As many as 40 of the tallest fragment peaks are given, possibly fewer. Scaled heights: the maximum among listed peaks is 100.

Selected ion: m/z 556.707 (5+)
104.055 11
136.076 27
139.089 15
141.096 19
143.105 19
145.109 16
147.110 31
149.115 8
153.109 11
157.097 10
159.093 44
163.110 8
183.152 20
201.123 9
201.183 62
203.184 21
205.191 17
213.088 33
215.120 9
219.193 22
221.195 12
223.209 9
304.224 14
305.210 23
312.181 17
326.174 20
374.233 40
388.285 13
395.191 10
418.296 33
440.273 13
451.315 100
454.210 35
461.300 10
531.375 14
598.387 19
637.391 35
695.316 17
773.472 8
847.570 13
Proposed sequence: [iTRAQ8plex]-C[Methylthio]PSGVK[iTRAQ8plex]PDLSYMPIWK[iTRAQ8plex] (prob. 0.90)
Monoisotopic mass: 2778.5039 Da; From protein: Receptor tyrosine-protein kinase erbB-2 (ERBB2, P04626); Taxon: Homo sapiens
Marked peaks:
- 451.315: y1
- 159.093: imm(W)
- 637.391: y2
- 454.210: b1
- 136.076: imm(Y)
- 305.210: intact tag
- 695.316: b4
- 104.055: imm(M)

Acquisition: Biological source: Homo sapiens. Sample details: strain: Calu-3; material: cells. The digestion used trypsin. The mass spectrometer used for acquisition was TripleTOF 5600.